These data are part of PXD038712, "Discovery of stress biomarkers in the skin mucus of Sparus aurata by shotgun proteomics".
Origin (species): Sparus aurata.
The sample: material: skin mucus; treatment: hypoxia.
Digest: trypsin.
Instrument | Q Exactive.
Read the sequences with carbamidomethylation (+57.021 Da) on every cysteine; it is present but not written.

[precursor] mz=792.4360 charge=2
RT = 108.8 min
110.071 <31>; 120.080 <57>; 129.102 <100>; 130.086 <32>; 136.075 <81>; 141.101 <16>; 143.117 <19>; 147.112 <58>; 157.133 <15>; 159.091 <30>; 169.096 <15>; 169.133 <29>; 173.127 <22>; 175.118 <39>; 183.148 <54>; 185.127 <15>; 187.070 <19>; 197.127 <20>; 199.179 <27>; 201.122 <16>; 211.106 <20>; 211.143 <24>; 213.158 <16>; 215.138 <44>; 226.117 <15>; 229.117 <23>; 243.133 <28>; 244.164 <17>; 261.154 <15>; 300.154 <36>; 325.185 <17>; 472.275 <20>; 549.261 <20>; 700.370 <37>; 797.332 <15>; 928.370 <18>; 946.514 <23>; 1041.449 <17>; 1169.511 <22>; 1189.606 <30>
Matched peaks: 129.10 y1-H2O | 147.11 y1 | 700.37 y13(2+) | 130.09 y1-NH3 | 1189.61 y11 | 946.51 y9 | 185.13 b2 | 157.13 a2 | 261.15 y2
Candidates: {"LAPLNESGVSELLNK": "highly likely"}
Chemical formula: C69H118N18O24 | Calculated monoisotopic mass: 1582.8566 Da | Error: +0.5 ppm | Intensity explained: 28% | Bonds covered: 5 of 14 | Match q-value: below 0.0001 | Taxon: Sparus aurata | Precursor neutral mass: 1582.857 Da | Order taken from the database: L1-A2, P3-L4, N5-E6, S7-L13